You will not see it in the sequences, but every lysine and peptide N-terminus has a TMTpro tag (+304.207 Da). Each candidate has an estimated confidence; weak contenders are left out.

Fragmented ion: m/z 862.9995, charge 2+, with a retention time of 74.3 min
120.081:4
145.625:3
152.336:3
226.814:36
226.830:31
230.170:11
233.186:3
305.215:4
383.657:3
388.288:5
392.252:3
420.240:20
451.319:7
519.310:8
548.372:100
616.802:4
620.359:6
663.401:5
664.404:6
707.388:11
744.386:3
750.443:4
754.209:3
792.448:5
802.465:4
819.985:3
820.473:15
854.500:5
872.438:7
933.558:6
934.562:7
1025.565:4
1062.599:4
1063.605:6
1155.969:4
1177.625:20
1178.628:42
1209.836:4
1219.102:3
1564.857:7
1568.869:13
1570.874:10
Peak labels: y1 +K 451.319, y2 +P 548.372, y3 +D 663.401, y4 +E 792.448, b1 +D 420.240, b2 +V 519.310, b3 +T 620.359, b4 +S 707.388, b5 +L 820.473, b6 +L 933.558, b7 +E 1062.599, b8 +D 1177.625, b5-H2O 802.465, cleaved tag 305.215
Rank 1: DVTSLLEDPK
Conf.: 0.99
Also possible: none
Calculated mass: 1723.9853 Da
Precursor mass error: -0.5 ppm
Cleavages seen: 9 of 9
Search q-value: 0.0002
Observed mass: 1723.984 Da
Residues whose order the peaks leave open: none

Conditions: Peptides were generated by digestion with trypsin. Data acquired on Orbitrap Fusion Lumos.